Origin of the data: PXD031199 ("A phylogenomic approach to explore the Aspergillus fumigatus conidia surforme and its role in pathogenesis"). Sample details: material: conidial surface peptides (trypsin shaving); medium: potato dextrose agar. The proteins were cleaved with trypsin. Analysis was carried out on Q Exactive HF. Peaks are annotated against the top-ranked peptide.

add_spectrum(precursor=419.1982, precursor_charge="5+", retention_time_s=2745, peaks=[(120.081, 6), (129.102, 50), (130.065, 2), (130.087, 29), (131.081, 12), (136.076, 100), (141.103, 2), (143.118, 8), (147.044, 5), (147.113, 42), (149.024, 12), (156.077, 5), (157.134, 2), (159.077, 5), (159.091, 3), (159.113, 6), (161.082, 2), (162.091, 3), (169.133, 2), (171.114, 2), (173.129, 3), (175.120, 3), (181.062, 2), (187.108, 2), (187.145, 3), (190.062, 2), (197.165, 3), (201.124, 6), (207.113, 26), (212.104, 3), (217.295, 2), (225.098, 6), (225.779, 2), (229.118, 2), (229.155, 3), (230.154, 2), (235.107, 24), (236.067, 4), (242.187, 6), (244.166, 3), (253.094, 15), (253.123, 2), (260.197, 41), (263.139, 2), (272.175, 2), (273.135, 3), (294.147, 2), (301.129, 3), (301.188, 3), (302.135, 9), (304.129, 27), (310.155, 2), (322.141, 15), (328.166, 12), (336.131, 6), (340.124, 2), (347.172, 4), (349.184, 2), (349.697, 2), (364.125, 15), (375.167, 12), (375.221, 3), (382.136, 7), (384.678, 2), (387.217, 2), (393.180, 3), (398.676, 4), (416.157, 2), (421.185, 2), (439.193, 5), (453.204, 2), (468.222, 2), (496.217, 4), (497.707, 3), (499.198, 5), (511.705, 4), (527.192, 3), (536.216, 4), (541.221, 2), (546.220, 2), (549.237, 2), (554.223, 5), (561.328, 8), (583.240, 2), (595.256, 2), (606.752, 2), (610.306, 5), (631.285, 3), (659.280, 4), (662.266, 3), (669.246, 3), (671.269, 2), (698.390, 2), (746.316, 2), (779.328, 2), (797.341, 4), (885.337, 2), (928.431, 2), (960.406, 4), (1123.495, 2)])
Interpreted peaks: 147.113 (y1); 260.197 (y2); 375.221 (y3); 561.328 (y5); 698.390 (y6); 349.697 (y6^2+); 928.431 (y8); 310.155 (y8^3+); 610.306 (y10^2+); 235.107 (b2); 322.141 (b3); 393.180 (b4); 129.102 (y1-18); 130.087 (y1-17); 242.187 (y2-18); 304.129 (b3-18); 375.167 (b4-18); 631.285 (b11-18^2+); 207.113 (a2); 294.147 (a3); 131.081 (internal AS-28); 143.118 (internal AV-28); 159.077 (internal AS); 159.113 (internal SV-28); 171.114 (internal AV); 187.108 (internal SV); 201.124 (internal VE-28); 225.098 (internal HS); 229.118 (internal VE); 253.094 (internal DH); 273.135 (internal HY-28); 301.129 (internal HY); 302.135 (internal SVD); 340.124 (internal DHS); 364.125 (internal EDH-18); 382.136 (internal EDH); 416.157 (internal DHY); 439.193 (internal DHSV); 496.217 (internal KDDH); 136.076 (imm. Y)
Sequences that fit: {"YASAVEDHYKDDHSVDIK": "confident, 99%"}
Elemental formula: C91H134N24O33; Monoisotopic mass: 2090.9545 Da; Precursor error: +0.1 ppm; Bonds covered: 10 of 17; Measured neutral mass: 2090.955 Da; Order not shown by the fragments: Y1-A2, V5-H8, Y9-K10, S14-V15